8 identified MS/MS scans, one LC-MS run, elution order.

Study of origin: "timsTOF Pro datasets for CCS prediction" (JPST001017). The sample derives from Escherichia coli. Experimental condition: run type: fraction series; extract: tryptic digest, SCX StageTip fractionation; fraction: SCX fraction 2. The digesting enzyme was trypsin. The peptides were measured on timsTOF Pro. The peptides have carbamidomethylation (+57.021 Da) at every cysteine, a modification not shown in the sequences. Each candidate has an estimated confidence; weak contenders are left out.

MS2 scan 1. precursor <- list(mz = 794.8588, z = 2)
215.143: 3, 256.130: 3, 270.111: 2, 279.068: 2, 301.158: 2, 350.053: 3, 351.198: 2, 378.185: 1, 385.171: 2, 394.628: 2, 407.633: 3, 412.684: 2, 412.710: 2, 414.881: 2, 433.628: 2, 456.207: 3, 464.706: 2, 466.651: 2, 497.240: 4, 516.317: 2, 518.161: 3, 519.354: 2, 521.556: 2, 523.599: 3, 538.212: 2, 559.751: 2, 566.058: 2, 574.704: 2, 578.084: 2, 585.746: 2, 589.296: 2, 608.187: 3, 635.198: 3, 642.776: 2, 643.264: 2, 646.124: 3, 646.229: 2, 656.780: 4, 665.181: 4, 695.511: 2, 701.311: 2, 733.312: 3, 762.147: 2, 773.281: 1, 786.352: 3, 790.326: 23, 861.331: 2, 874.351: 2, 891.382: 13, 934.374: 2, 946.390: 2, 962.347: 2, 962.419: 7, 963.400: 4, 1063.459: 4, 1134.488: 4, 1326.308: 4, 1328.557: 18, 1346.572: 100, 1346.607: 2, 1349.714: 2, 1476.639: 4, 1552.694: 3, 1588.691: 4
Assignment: LEPDATATGNNDNEK, probability 99%
Chemical formula: C63H101N19O29
Calculated monoisotopic mass: 1587.7013 Da
Precursor error: +1.1 ppm
Backbone bonds with an ion: 7 of 14
Labelled peaks: 385.171 internal-PDAT; 456.207 internal-PDATA; 733.312 y6; 786.352 p-NH3++; 790.326 y7; 874.351 y8-NH3; 891.382 y8; 962.419 y9; 1063.459 y10; 1134.488 y11; 1328.557 y13-H2O; 1346.572 y13; 1588.691 p

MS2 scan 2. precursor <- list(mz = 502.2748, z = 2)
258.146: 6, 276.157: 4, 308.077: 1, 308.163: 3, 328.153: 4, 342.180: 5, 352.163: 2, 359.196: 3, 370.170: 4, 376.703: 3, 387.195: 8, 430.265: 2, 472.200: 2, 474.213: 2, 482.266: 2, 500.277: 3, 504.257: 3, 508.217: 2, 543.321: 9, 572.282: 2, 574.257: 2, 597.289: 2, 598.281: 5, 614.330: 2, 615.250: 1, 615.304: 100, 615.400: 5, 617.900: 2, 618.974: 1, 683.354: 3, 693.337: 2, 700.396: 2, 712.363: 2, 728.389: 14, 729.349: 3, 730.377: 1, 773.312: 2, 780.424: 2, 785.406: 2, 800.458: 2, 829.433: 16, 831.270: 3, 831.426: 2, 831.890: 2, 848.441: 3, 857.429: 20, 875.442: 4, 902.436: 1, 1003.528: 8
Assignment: RTELDIEK, probability 99%
Chemical formula: C42H74N12O16
Calculated monoisotopic mass: 1002.5346 Da
Precursor error: +0.5 ppm
Backbone bonds with an ion: 5 of 7
Labelled peaks: 258.146 y2-H2O; 276.157 y2; 359.196 a3; 370.170 b3-NH3; 387.195 b3; 482.266 b4-H2O; 500.277 b4; 504.257 y4; 597.289 b5-H2O; 598.281 b5-NH3; 615.304 b5; 700.396 a6; 728.389 b6; 729.349 y6-NH3; 829.433 y7-H2O; 857.429 b7; 1003.528 p

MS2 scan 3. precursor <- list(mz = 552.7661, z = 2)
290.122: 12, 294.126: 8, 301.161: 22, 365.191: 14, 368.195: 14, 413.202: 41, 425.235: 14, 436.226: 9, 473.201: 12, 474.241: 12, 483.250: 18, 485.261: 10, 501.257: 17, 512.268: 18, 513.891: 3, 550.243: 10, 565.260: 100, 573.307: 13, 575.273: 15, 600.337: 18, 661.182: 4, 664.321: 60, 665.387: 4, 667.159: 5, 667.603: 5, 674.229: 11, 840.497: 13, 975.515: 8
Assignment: (pyro)-QTDLVEAM(ox)AK, probability 90%
Chemical formula: C46H77N11O18S
Calculated monoisotopic mass: 1103.5169 Da
Precursor error: +0.7 ppm
Backbone bonds with an ion: 4 of 9
Labelled peaks: 365.191 y3; 436.226 y4; 565.260 y5; 600.337 y6-CH4SO; 664.321 y6

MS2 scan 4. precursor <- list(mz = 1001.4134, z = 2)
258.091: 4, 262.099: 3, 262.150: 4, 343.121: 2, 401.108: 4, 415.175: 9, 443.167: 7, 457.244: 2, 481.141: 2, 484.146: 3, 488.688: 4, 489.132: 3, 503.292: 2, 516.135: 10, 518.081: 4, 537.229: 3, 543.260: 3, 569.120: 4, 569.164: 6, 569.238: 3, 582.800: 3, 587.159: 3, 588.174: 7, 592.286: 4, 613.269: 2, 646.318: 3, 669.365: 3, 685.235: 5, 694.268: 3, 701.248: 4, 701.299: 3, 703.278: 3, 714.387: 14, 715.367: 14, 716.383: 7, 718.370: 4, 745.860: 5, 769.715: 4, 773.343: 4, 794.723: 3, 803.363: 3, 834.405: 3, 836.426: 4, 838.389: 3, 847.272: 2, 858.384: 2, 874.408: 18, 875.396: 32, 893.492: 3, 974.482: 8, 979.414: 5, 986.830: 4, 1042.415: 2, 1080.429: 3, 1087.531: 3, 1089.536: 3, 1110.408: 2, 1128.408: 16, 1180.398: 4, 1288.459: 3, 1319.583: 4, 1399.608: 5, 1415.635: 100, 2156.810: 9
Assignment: (pyro)-QCEDAPCANVCPNGAISR, probability 90%
Chemical formula: C78H124N26O30S3
Calculated monoisotopic mass: 2000.8139 Da
Precursor error: -0.8 ppm
Backbone bonds with an ion: 8 of 17
Labelled peaks: 258.091 internal-PC; 262.150 y2; 401.108 b3; 443.167 internal-PCAN; 503.292 y5; 516.135 b4; 569.164 b5-H2O; 714.387 y7; 874.408 y8; 1087.531 y10; 1110.408 b10-H2O; 1128.408 b10; 1288.459 b11; 1415.635 y13

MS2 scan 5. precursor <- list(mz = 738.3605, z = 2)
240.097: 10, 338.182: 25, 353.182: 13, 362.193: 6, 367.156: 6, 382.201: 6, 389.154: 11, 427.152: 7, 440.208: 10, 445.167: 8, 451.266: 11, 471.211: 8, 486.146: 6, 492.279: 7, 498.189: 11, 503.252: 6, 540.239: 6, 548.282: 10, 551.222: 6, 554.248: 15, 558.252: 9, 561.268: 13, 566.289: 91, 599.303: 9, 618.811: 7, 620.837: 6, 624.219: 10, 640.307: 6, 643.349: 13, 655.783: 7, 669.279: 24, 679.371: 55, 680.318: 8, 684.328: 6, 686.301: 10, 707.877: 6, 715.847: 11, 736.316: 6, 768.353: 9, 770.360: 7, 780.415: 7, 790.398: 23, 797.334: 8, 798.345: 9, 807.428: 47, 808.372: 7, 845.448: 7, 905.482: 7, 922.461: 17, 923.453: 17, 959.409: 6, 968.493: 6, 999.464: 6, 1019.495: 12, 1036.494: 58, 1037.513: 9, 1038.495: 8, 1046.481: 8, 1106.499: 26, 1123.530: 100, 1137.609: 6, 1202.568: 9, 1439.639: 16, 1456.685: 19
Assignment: (pyro)-QQLSNDQIDLYR, probability 99%
Chemical formula: C63H98N18O23
Calculated monoisotopic mass: 1474.7052 Da
Precursor error: +0.8 ppm
Backbone bonds with an ion: 9 of 11
Labelled peaks: 240.097 b2; 338.182 y2; 353.182 b3; 440.208 b4; 445.167 internal-SNDQ; 451.266 y3; 548.282 y4-H2O; 554.248 b5; 566.289 y4; 618.811 y10++; 669.279 b6; 679.371 y5; 790.398 y6-NH3; 797.334 b7; 807.428 y6; 922.461 y7; 1036.494 y8; 1106.499 y9-NH3; 1123.530 y9

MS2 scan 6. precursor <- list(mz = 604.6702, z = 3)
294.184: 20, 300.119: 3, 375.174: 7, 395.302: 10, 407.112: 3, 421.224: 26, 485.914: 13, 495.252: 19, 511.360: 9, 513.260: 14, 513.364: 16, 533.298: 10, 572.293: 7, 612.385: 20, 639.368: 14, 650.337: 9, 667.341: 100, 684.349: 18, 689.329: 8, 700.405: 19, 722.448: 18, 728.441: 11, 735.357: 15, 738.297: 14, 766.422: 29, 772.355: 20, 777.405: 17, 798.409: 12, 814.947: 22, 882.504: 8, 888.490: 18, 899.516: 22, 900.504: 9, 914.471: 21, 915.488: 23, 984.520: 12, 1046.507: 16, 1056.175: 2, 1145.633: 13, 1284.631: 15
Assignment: KLVVATDTAFVPFEFK, probability 90%
Chemical formula: C88H134N18O23
Calculated monoisotopic mass: 1810.9869 Da
Precursor error: +1.0 ppm
Backbone bonds with an ion: 6 of 15
Labelled peaks: 294.184 y2; 511.360 b5; 667.341 y5; 766.422 y6; 777.405 y14-NH3++; 882.504 b9-NH3; 899.516 b9; 984.520 y8; 1284.631 y11-NH3

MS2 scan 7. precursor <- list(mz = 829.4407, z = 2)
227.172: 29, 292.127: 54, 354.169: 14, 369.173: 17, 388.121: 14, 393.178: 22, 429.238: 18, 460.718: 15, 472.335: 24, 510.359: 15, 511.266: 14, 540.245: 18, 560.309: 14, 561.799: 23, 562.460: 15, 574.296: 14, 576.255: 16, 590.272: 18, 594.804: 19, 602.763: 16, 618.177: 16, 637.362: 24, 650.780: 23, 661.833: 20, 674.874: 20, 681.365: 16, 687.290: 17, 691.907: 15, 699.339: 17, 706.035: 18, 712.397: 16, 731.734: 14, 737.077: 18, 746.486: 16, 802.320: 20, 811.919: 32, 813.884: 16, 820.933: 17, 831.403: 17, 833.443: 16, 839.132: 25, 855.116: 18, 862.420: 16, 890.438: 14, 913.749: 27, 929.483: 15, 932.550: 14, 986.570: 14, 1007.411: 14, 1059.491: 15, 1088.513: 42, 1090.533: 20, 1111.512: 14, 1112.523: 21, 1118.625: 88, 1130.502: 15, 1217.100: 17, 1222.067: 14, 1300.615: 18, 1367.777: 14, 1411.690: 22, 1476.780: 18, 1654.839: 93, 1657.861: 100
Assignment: YQTFWQQFGLVLK, probability 90%
Chemical formula: C82H116N18O19
Calculated monoisotopic mass: 1656.8664 Da
Precursor error: +0.3 ppm
Backbone bonds with an ion: 4 of 12
Labelled peaks: 292.127 b2; 393.178 b3; 540.245 b4; 674.874 y11-H2O++; 820.933 p-NH3++; 932.550 y8; 1111.512 b8-H2O; 1118.625 y9; 1476.780 y12-H2O; 1657.861 p

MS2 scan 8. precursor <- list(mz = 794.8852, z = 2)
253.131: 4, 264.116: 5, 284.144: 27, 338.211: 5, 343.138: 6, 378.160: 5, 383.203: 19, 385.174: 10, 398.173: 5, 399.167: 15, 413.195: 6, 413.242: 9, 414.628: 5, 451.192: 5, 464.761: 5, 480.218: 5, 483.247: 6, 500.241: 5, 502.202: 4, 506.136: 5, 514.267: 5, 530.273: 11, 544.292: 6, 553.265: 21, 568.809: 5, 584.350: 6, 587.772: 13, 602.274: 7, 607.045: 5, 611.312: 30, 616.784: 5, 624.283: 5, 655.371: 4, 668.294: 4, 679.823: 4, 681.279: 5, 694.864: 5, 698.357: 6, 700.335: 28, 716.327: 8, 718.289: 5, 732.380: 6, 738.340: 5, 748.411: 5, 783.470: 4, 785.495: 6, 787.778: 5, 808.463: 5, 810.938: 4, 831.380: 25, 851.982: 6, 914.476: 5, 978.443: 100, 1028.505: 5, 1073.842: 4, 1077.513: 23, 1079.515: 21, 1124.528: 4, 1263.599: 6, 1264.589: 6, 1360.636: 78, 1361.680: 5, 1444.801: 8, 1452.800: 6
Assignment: LDPWVFMFSAGYR, probability 99%
Chemical formula: C77H105N17O18S
Calculated monoisotopic mass: 1587.7544 Da
Precursor error: +0.9 ppm
Backbone bonds with an ion: 8 of 12
Labelled peaks: 383.203 internal-PWV; 530.273 internal-PWVF; 553.265 y5; 611.312 b5; 700.335 y6; 738.340 y12++; 831.380 y7; 978.443 y8; 1077.513 y9; 1263.599 y10; 1360.636 y11